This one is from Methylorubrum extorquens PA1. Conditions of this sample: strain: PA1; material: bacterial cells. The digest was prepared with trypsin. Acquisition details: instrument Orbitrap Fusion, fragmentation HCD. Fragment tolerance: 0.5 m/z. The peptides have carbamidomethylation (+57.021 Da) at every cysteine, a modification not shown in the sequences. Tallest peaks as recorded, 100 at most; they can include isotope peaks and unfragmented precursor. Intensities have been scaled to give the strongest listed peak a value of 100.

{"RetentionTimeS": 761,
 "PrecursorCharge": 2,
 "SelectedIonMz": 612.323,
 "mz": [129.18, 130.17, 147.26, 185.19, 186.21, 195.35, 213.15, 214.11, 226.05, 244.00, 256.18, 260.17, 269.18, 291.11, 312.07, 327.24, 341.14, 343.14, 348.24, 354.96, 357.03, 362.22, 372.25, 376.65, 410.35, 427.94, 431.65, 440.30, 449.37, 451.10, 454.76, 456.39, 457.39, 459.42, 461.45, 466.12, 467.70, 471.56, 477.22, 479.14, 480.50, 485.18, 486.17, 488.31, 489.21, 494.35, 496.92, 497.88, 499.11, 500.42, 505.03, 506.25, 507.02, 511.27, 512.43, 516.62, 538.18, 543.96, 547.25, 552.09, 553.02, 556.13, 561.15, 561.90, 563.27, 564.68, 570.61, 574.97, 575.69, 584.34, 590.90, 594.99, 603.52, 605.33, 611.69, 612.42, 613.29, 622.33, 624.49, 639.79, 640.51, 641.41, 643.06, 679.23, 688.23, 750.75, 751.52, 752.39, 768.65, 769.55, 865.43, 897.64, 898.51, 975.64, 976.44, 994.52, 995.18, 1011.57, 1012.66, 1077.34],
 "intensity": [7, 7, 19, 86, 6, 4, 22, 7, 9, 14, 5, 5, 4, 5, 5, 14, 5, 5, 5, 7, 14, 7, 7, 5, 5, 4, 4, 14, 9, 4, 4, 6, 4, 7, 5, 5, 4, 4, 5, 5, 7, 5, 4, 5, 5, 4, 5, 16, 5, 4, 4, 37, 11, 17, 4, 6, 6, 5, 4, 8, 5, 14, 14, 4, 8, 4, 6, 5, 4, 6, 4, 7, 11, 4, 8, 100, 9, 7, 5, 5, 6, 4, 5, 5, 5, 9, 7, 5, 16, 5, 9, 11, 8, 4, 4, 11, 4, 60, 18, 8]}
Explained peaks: 147.26 y1 +K | 260.17 y2 +L | 511.27 y4 +NH | 640.51 y5 +E | 768.65 y6 +Q | 897.64 y7 +E | 449.37 y7++ | 1011.57 y8 +N | 506.25 y8++ | 556.13 y9++ +V | 213.15 b2 +LV | 327.24 b3 +N | 456.39 b4 +E | 584.34 b5 +Q | 129.18 y1-H2O | 494.35 y4-NH3 | 622.33 y5-H2O | 994.52 y8-NH3 | 195.35 b2-H2O | 185.19 a2 | 603.52 prec-H2O++ | 512.43 y4 M+1 | 769.55 y6 M+1 | 898.51 y7 M+1 | 1012.66 y8 M+1
Peptide call: LVNEQENHLK
Assignment confidence: 0.99
Modified residues: none
Chemical formula: C52H86N16O18
Backbone bonds with an ion: 8 of 9
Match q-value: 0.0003